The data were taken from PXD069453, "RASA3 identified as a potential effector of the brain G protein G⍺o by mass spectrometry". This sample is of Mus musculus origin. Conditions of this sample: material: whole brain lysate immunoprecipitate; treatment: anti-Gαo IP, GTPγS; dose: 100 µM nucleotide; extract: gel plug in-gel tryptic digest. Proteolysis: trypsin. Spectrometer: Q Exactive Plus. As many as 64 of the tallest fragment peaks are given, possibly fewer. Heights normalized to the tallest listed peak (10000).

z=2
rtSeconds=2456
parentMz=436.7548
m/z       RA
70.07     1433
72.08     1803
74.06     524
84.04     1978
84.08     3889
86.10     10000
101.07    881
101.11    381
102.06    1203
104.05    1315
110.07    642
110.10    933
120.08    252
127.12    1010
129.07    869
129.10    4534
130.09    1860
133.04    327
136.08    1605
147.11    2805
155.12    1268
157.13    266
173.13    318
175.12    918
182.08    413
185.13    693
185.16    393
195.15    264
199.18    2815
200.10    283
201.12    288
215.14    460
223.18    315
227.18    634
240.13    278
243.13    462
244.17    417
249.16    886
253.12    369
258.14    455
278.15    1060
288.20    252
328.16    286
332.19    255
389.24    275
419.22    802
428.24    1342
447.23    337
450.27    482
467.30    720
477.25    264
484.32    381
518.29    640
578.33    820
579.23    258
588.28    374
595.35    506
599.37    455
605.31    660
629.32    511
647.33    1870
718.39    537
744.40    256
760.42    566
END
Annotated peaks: 147.11 is y1, 278.15 is y2, 477.25 is y4, 605.31 is y5, 718.39 is y6, 155.12 is b1, 467.30 is b4, 595.35 is b5, 129.10 is y1-H2O, 130.09 is y1-NH3, 588.28 is y5-NH3, 450.27 is b4-NH3, 578.33 is b5-NH3, 127.12 is a1, 428.24 is precursor-NH3(2+), 328.16 is internal QAQ, 84.04 is Q-NH3 immonium, 84.08 is K-NH3 immonium, 86.10 is L/I immonium, 101.07 is Q immonium, 101.11 is K immonium, 104.05 is M immonium
Candidate: (+26)-KLQAQMK
Confidence: 0.90
Mods: an acetaldehyde adduct on the N-terminus; Matched intensity: 57%; Backbone bonds with an ion: 6 of 6; Observed mass: 871.495 Da; Order not fixed by the main ion series: none